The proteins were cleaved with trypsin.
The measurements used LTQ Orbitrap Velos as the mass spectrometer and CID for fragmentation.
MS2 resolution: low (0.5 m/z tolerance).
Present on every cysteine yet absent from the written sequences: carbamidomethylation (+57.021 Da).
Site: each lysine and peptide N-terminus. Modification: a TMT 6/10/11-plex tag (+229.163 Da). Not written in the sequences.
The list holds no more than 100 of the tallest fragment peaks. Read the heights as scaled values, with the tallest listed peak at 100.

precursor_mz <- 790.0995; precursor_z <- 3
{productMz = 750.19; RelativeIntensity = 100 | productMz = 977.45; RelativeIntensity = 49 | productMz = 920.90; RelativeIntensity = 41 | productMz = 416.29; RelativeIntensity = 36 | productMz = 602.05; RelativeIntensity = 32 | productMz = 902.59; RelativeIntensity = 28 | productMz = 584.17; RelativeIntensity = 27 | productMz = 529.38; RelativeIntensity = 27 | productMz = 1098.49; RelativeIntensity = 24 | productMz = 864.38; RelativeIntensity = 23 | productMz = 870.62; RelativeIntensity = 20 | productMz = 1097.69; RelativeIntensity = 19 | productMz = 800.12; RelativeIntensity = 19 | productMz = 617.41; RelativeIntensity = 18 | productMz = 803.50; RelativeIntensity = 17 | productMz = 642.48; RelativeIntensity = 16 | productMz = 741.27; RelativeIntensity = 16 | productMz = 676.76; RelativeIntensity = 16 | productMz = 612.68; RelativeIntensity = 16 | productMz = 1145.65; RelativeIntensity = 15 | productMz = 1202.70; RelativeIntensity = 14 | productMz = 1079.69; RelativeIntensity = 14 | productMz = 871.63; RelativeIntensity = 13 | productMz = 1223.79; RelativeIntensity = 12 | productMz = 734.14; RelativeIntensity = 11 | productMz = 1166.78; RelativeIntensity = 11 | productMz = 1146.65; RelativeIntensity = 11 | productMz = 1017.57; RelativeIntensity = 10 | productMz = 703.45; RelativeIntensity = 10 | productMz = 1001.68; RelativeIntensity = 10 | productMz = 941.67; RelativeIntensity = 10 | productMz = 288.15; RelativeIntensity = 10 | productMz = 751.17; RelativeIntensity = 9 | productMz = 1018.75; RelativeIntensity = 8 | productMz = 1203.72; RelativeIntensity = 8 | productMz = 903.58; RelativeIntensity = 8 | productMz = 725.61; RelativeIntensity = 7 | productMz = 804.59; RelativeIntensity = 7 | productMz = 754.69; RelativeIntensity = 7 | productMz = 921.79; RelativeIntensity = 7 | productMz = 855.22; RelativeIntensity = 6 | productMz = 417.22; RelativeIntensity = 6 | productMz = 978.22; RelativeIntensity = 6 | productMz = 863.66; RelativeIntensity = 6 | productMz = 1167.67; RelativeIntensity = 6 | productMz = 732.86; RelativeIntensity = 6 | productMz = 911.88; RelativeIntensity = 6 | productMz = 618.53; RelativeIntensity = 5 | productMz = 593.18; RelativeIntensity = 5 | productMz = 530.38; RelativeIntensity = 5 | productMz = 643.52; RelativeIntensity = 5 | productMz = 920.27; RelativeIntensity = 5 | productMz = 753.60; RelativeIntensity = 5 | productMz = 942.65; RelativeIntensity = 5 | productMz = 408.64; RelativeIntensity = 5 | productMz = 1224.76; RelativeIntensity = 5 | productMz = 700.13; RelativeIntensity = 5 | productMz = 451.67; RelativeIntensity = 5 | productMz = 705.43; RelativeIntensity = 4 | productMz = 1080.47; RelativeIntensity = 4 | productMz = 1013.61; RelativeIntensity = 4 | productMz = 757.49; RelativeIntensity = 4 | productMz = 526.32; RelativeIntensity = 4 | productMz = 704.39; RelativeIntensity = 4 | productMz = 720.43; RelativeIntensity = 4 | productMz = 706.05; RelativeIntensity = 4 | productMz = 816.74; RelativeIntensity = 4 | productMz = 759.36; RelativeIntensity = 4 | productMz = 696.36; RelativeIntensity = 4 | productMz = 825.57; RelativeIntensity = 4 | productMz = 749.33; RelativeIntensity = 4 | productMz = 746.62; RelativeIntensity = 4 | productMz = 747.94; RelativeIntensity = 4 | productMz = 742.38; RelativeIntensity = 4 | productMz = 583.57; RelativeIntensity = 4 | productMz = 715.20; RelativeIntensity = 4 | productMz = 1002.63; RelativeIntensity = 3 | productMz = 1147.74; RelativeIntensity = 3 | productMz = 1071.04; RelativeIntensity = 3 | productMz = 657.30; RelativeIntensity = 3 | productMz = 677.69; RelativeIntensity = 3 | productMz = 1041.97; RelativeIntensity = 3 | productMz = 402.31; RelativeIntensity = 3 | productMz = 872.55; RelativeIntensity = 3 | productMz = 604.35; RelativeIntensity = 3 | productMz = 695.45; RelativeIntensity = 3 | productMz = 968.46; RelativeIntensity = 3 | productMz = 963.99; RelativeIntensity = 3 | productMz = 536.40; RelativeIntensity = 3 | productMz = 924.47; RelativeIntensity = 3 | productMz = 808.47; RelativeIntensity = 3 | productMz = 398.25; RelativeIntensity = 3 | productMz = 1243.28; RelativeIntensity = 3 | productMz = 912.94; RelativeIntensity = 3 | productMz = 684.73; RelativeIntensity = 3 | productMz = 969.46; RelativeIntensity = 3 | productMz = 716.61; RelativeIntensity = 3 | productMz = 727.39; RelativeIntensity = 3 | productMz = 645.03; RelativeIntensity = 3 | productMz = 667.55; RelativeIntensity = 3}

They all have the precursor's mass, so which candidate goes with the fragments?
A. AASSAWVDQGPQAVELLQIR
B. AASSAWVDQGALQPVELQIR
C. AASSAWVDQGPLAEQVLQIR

A - AASSAWVDQGPQAVELLQIR. b and y ions matched to peaks: 19 for A, 17 for B and 16 for C.

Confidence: 0.99
Peak assignments: 288.15 y2, 416.29 y3, 417.22 y3 isotope, 529.38 y4, 530.38 y4 isotope, 584.17 y10++, 602.05 b10++, 612.68 y11++, 617.41 b5, 618.53 b5 isotope, 642.48 y5, 643.52 y5 isotope, 676.76 y12++, 734.14 y13++, 750.19 b13++, 803.50 b6, 804.59 b6 isotope, 864.38 b15++, 870.62 y7, 871.63 y7 isotope, 902.59 b7, 903.58 b7 isotope, 920.90 b16++, 941.67 y8, 942.65 y8 isotope, 977.45 b17++, 1017.57 b8, 1018.75 b8 isotope, 1097.69 b19++, 1145.65 b9, 1146.65 b9 isotope, 1166.78 y10, 1167.67 y10 isotope, 1202.70 b10, 1203.72 b10 isotope, 1223.79 y11, 1224.76 y11 isotope